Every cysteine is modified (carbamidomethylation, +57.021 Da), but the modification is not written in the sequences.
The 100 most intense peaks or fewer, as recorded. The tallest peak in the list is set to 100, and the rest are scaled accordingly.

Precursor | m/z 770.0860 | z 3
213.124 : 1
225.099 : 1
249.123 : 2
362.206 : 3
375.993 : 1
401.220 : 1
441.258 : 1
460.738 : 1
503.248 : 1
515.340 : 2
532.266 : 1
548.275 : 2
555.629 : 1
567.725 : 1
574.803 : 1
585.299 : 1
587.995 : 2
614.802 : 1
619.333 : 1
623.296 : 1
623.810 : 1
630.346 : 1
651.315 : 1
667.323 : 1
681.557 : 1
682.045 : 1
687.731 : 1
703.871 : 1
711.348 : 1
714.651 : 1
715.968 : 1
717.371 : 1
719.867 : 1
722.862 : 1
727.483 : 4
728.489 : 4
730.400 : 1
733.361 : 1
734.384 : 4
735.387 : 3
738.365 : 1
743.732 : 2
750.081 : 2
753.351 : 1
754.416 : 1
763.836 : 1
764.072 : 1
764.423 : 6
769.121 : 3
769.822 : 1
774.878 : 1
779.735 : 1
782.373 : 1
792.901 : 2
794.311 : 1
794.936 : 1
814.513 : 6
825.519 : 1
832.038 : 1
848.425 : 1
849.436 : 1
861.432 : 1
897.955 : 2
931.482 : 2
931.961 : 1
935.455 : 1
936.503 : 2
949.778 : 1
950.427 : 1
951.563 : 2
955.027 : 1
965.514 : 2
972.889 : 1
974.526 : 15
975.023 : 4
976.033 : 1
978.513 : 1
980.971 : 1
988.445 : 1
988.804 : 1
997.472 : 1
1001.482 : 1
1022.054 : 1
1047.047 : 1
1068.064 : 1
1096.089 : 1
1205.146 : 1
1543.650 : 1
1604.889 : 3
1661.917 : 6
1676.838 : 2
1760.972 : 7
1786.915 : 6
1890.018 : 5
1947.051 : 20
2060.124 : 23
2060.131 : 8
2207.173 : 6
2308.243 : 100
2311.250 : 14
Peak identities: 515.340 y_4, 727.483 y_6, 814.513 y_7, 951.563 y_8, 754.416 y_13++, 1604.889 y_14, 1661.917 y_15, 1760.972 y_16, 1890.018 y_17, 1947.051 y_18, 2060.124 y_19, 2207.173 y_20, 249.123 b_2, 362.206 b_3, 548.275 b_5, 619.333 y_11-NH3++, 936.503 y_17-H2O++, 965.514 y_18-NH3++, 1022.054 y_19-NH3++, 401.220 b_4-H2O, 782.373 b_15-H2O++, 1676.838 b_16-H2O, 764.072 precursor-H2O+++, 764.423 precursor-NH3+++, 2308.243 precursor
Call: TFLGEVGPRPSTDHSLVLLNR
Estimated confidence: very high
PTMs: none
Calculated mass: 2307.2335 Da
Precursor mass error: +1.1 ppm
Share of listed intensity explained: 61%
Bond coverage: 12 of 20
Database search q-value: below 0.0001
Protein: Uncharacterized protein (CCNA_00318, A0A0H3C499)
Position in protein: 54-74
Observed mass: 2307.236 Da

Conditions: This one is from Caulobacter vibrioides NA1000. Conditions of this sample: strain: NA1000; material: whole cells. The digestion used trypsin. The data come from timsTOF Pro.